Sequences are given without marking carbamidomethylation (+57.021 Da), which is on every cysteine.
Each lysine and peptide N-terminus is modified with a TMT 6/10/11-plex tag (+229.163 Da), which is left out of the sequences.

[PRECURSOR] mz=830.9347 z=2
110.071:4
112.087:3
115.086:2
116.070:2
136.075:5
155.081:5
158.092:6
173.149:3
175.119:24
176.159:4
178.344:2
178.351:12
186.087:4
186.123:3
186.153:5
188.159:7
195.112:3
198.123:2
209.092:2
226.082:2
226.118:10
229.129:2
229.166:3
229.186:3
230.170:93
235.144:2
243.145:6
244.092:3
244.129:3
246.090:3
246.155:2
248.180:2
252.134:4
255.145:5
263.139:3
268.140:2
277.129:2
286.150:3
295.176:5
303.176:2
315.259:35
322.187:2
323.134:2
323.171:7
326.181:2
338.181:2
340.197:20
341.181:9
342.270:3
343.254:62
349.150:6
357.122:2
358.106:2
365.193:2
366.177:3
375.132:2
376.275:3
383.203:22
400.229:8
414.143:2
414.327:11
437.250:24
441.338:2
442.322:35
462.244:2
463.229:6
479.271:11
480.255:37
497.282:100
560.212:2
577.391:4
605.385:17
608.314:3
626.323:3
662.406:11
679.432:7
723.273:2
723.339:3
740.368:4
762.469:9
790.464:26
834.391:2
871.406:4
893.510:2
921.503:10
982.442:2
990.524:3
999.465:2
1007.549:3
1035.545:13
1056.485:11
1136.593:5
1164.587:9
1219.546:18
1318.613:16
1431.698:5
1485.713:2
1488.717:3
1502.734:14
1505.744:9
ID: LVYGQMNEPPGAR
ID confidence: 0.99
Other candidates: none
Modifications: only the fixed ones | Mass error: -3.4 ppm | Explained intensity: 76% | Backbone bonds with an ion: 12 of 12 | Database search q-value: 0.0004 | Order not fixed by the main ion series: none
Ions assigned: {"imm. R-17": 112.087, "imm. Y": 136.075, "int PG": 155.081, "y1-17": 158.092, "y1": 175.119, "int GQ": 186.087, "int PP": 195.112, "int NE-18": 226.082, "int PGA": 226.118, "y2-17": 229.129, "tag ion": 230.170, "int VY-28": 235.144, "int NE": 244.092, "int MN": 246.090, "y2": 246.155, "int PPG": 252.134, "int VY": 263.139, "y3-17": 286.150, "y3": 303.176, "a1": 315.259, "int PPGA": 323.171, "b1": 343.254, "int YGQ": 349.150, "int MNE-18": 357.122, "int MNE": 375.132, "y4-17": 383.203, "y4": 400.229, "a2": 414.327, "b2": 442.322, "y5-17": 480.255, "y5": 497.282, "a3": 577.391, "b3": 605.385, "y6-18": 608.314, "y6": 626.323, "b4": 662.406, "y7-17": 723.339, "y7": 740.368, "a5": 762.469, "b5": 790.464, "y8": 871.406, "a6": 893.510, "b6": 921.503, "y9-17": 982.442, "y9": 999.465, "a7": 1007.549, "b7": 1035.545, "y10": 1056.485, "a8": 1136.593, "b8": 1164.587, "y11": 1219.546, "y12": 1318.613}

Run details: The study covers Homo sapiens and Mus musculus. The protease here was trypsin. The instrument was LTQ Orbitrap, and the fragmentation method was HCD.